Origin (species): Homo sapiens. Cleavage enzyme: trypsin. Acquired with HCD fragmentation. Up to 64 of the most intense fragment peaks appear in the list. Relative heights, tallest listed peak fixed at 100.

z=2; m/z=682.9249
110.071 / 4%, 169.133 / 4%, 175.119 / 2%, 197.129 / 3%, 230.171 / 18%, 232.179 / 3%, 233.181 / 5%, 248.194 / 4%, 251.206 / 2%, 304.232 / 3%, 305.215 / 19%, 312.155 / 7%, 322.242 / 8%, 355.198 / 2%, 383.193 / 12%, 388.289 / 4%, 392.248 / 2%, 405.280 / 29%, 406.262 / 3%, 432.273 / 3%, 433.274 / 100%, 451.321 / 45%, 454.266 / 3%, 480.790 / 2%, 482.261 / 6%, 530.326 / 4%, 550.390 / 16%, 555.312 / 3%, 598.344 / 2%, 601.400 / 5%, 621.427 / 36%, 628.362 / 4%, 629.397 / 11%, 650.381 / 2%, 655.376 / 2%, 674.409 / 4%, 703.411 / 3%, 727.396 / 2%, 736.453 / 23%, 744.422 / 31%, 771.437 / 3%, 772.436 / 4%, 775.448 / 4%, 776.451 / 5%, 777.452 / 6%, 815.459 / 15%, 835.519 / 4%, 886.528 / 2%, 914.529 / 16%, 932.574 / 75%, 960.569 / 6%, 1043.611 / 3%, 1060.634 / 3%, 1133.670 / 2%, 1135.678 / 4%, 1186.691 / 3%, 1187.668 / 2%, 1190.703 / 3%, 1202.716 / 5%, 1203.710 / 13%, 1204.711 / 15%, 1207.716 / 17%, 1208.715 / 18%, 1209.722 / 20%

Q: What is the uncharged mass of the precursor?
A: 1363.835 Da, which is the difference m/z − 1.00728 multiplied by 2.

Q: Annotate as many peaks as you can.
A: 451.32 (y1 +K(+304.21)) | 550.39 (y2 +V) | 621.43 (y3 +A) | 736.45 (y4 +D) | 835.52 (y5 +V) | 932.57 (y6 +P) | 433.27 (b1 +(+304.21)-Q) | 530.33 (b2 +P) | 629.40 (b3 +V) | 744.42 (b4 +D) | 815.46 (b5 +A) | 914.53 (b6 +V) | 727.40 (b4-NH3) | 405.28 (a1) | 601.40 (a3) | 886.53 (a6) | 674.41 (parent-NH3++) | 169.13 (internal-PV-CO) | 197.13 (internal-PV) | 312.16 (internal-PVD) | 383.19 (internal-PVDA) | 482.26 (internal-PVDAV) | 305.22 (tag ion)

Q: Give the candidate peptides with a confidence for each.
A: (+304.21)-QPVDAVK(+304.21) (almost certain)

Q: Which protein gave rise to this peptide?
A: Bromodomain-containing protein 4 (BRD4, O60885), residues 85 to 91 (shared; other genes: 1).

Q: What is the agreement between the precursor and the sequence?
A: Since the calculated m/z is 682.9233, the error works out to +2.3 ppm.

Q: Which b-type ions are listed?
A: b1, b2, b3, b4, b5 and b6.

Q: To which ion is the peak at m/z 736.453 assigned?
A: The peak at m/z 736.453 is y4: the last 4 residues (DAVK), charge 1+.